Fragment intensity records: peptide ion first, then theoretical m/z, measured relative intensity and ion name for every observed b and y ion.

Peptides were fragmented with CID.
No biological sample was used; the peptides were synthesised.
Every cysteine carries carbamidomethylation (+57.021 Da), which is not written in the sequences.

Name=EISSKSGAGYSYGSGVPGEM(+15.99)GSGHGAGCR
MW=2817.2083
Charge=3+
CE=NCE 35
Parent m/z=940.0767
1531.6377 13.0 <y16>
1530.7070 17.0 <b16>
1431.6387 3.0 <b15>
1374.6172 1.0 <b14>
1288.5157 74.0 <y13>
1287.5852 2.0 <b13>
1245.0321 4.0 <y26(2+)>
1230.5637 2.0 <b12>
1214.0295 3.0 <b26(2+)>
1201.5160 6.0 <y25(2+)>
1191.4630 5.0 <y12>
1178.5110 1.0 <b25(2+)>
1150.0002 5.0 <b24(2+)>
1137.4685 22.0 <y24(2+)>
1134.4415 2.0 <y11>
1093.9525 10.0 <y23(2+)>
1067.5004 2.0 <b11>
1065.4418 3.0 <y22(2+)>
1029.9232 10.0 <y21(2+)>
1005.3989 5.0 <y10>
1001.4125 1.0 <y20(2+)>
980.4683 4.0 <b10>
919.8809 12.0 <y19(2+)>
907.4156 9.0 <b19(2+)>
876.3649 16.0 <y18(2+)>
858.3635 10.0 <y9>
817.4050 2.0 <b9>
814.3835 1.0 <b17(2+)>
801.3420 3.0 <y8>
794.8332 9.0 <y17(2+)>
766.3224 8.0 <y16(2+)>
765.8572 3.0 <b16(2+)>
760.3835 4.0 <b8>
722.8065 3.0 <y15(2+)>
716.3230 2.0 <b15(2+)>
714.3100 5.0 <y7>
694.2957 3.0 <y14(2+)>
689.3464 2.0 <b7>
687.8123 2.0 <b14(2+)>
657.2886 4.0 <y6>
644.7615 100.0 <y13(2+)>
632.3250 2.0 <b6>
596.2351 2.0 <y12(2+)>
545.2930 1.0 <b5>
520.2296 11.0 <y5>
503.2031 3.0 <y10(2+)>
463.2082 2.0 <y4>
392.1711 3.0 <y3>

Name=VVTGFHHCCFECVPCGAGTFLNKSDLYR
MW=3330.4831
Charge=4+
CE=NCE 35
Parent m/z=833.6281
1633.6709 3.0 <b13>
1277.5527 1.0 <y21(2+)>
1197.5374 1.0 <y20(2+)>
1155.6157 2.0 <y9>
1117.5221 4.0 <y19(2+)>
1098.4608 2.0 <b9>
1078.1455 3.0 <y27(3+)>
1045.1227 41.0 <y26(3+)>
1043.9879 8.0 <y18(2+)>
1038.4208 2.0 <b18(2+)>
1011.4401 2.0 <y25(3+)>
1009.9100 3.0 <b17(2+)>
1008.5472 3.0 <y8>
992.4330 4.0 <y24(3+)>
979.4666 15.0 <y17(2+)>
974.3915 2.0 <b16(2+)>
961.0820 1.0 <b25(3+)>
945.8808 1.0 <b15(2+)>
943.4102 6.0 <y23(3+)>
938.4301 2.0 <b8>
899.4512 12.0 <y16(2+)>
897.7239 5.0 <y22(3+)>
895.4632 4.0 <y7>
852.0376 5.0 <y21(3+)>
851.0306 33.0 <b22(3+)>
849.9171 100.0 <y15(2+)>
817.3391 28.0 <b13(2+)>
813.0164 5.0 <b21(3+)>
801.3907 11.0 <y14(2+)>
798.6940 3.0 <y20(3+)>
781.4203 6.0 <y6>
778.3995 4.0 <b7>
775.3217 2.0 <b20(3+)>
767.8049 17.0 <b12(2+)>
745.3505 2.0 <y19(3+)>
721.3754 5.0 <y13(2+)>
696.3277 2.0 <y18(3+)>
687.7896 14.0 <b11(2+)>
673.6091 3.0 <b17(3+)>
657.3461 2.0 <y11(2+)>
653.3253 5.0 <y5>
641.3406 2.0 <b6>
628.8353 1.0 <y10(2+)>
623.2682 5.0 <b10(2+)>
599.9699 2.0 <y16(3+)>
577.5794 2.0 <b14(3+)>
566.9471 19.0 <y15(3+)>
504.2816 1.0 <b5>
451.2664 4.0 <y3>

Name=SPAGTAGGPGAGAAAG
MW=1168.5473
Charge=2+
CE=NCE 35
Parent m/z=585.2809
1023.4854 100.0 <b14>
952.4483 44.4 <b13>
914.4326 22.2 <y13>
824.3897 33.3 <b11>
756.3635 44.4 <y11>
685.3264 44.4 <y10>
628.3049 22.2 <y9>
571.2834 55.5 <y8>
485.2354 33.3 <b6>
414.1983 33.3 <b5>

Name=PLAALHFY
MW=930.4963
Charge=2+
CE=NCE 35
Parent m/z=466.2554
834.4509 10.0 <y7>
750.4297 3.0 <b7>
721.3668 100.0 <y6>
650.3297 18.0 <y5>
603.3613 31.0 <b6>
579.2925 9.0 <y4>
466.3024 14.0 <b5>
417.7291 7.0 <y7(2+)>
375.7185 47.0 <b7(2+)>
361.1870 10.0 <y6(2+)>
353.2183 11.0 <b4>
329.1496 25.0 <y2>
325.6685 3.0 <y5(2+)>
302.1843 14.0 <b6(2+)>
282.1812 5.0 <b3>
211.1441 24.0 <b2>

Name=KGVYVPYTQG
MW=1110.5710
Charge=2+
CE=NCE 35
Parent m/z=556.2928
908.4876 17.0 <b8>
807.4399 21.0 <b7>
664.3301 4.0 <y6>
644.3766 1.0 <b6>
565.2617 52.0 <y5>
547.3239 100.0 <b5>
518.7767 24.0 <b9(2+)>
454.7475 13.0 <b8(2+)>
448.2554 5.0 <b4>
305.1456 5.0 <y3>
204.0979 4.0 <y2>
186.1237 3.0 <b2>

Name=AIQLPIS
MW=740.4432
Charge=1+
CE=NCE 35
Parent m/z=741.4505
636.4079 57.0 <b6>
557.3293 14.0 <y5>
523.3239 13.0 <b5>
429.2708 21.0 <y4>
426.2711 100.0 <b4>
316.1867 35.0 <y3>
313.1870 73.0 <b3>

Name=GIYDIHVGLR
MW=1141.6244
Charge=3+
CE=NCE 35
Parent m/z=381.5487
486.7667 100.0 <y8(2+)>
405.2350 4.0 <y7(2+)>
347.7216 4.0 <y6(2+)>
171.1128 8.0 <b2>